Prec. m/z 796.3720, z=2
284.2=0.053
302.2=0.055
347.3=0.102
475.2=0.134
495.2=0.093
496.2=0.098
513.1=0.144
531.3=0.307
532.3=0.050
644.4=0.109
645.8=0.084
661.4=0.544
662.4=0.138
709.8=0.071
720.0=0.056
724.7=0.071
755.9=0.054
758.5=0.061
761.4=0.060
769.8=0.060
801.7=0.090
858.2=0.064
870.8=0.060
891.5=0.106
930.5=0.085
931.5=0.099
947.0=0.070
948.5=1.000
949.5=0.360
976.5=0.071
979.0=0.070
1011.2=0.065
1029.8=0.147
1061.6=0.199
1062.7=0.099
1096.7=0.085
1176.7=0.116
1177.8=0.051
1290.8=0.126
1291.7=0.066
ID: [Formyl]-SSVNDIGDDWKATR (tentative, 50%); S[Formyl]SVNDIGDDWKATR (doubtful, 20%); SS[Formyl]VNDIGDDWKATR (doubtful, 20%)
The peaks do not settle the modification site.
Protein match: Avidin (AVD, P02701)
Location: 125-138
Taxon: Gallus gallus
Neutral mass: 1590.729 Da
Matched peaks for the leading candidate:
284.2=0.053 "b3-H2O"
302.2=0.055 "b3"
347.3=0.102 "y3"
475.2=0.134 "y8^2"
495.2=0.093 "unknown"
496.2=0.098 "unknown"
513.1=0.144 "unknown"
531.3=0.307 "b5"
532.3=0.050 "b5 M+1"
644.4=0.109 "b6"
645.8=0.084 "y11^2"
661.4=0.544 "y5"
662.4=0.138 "y5 M+1"
709.8=0.071 "unknown"
720.0=0.056 "unknown"
724.7=0.071 "unknown"
755.9=0.054 "unknown"
758.5=0.061 "y6-H2O"
761.4=0.060 "unknown"
769.8=0.060 "unknown"
801.7=0.090 "unknown"
858.2=0.064 "unknown"
870.8=0.060 "unknown"
891.5=0.106 "y7"
930.5=0.085 "y8-H2O"
931.5=0.099 "b9 or y8-NH3"
947.0=0.070 "unknown"
948.5=1.000 "y8"
949.5=0.360 "y8 M+1"
976.5=0.071 "unknown"
979.0=0.070 "unknown"
1011.2=0.065 "unknown"
1029.8=0.147 "unknown"
1061.6=0.199 "y9"
1062.7=0.099 "y9 M+1"
1096.7=0.085 "unknown"
1176.7=0.116 "y10"
1177.8=0.051 "y10 M+1"
1290.8=0.126 "y11"
1291.7=0.066 "y11 M+1"

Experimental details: Sample from Homo sapiens. Recorded for this sample: strain: MDA-MB-231; material: cells; extract: avidin pulldown of biotinylated proteins. The protease here was trypsin. The data come from LTQ Orbitrap Velos. Fragments were measured at unit resolution, so match them within 0.5 m/z.